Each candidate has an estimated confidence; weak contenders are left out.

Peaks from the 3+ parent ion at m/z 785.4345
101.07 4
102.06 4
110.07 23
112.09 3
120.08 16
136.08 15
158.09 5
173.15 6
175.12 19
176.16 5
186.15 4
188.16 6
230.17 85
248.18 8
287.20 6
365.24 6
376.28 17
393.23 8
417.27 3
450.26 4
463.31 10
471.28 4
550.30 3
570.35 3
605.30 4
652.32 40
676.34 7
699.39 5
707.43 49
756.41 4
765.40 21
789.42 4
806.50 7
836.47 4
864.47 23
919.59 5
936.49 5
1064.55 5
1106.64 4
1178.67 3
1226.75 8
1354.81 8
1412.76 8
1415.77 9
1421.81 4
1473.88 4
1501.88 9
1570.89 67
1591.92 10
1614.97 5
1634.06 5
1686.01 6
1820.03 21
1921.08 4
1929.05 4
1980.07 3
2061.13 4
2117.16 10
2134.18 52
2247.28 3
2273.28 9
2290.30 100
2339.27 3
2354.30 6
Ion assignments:
Q immonium: 101.07
E immonium: 102.06
R-NH3 immonium: 112.09
F immonium: 120.08
y1-NH3: 158.09
y1: 175.12
tag ion: 230.17
b1: 287.20
b3-CH4SO: 471.28
b4-CH4SO: 570.35
y6: 605.30
y7: 676.34
b5-CH4SO: 699.39
b6-CH4SO: 756.41
y8: 789.42
y9: 936.49
y10: 1064.55
b8-CH4SO: 1226.75
b9-CH4SO: 1354.81
y11: 1421.81
b10-CH4SO: 1501.88
y13: 1591.92
b11-CH4SO: 1614.97
b12-CH4SO: 1686.01
y15: 1820.03
y16: 1921.08
prec: 2354.30
Interpretation: [+229.1629]-GM[+15.9949]TVEGLK[+229.1629]QFIAAQGSSR (0.90)
Formula: C96[13C]8H174N26[15N]2O31S
Calculated mass: 2353.2830 Da
Matched intensity: 33%
Bond coverage: 11 of 17
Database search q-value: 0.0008
Protein's organism: Homo sapiens
Precursor neutral mass: 2353.282 Da

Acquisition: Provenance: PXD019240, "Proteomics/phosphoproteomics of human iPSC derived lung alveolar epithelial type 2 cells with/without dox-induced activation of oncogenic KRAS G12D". The biological source of the sample is Homo sapiens. Sample details: strain: iPSC line with NKX2-1 GFP and SFTPC tdTomato reporters; material: iPSC-derived alveolar epithelial type 2 cells; genotype: doxycycline-inducible KRAS G12D in AAVS1; extract: whole proteome; tmt mix: doxycycline vs vehicle. The proteins were cleaved with trypsin. Note that the instrument was Q Exactive HF-X. Fragment peaks have been charge-reduced to 1+ wherever their charge could be determined.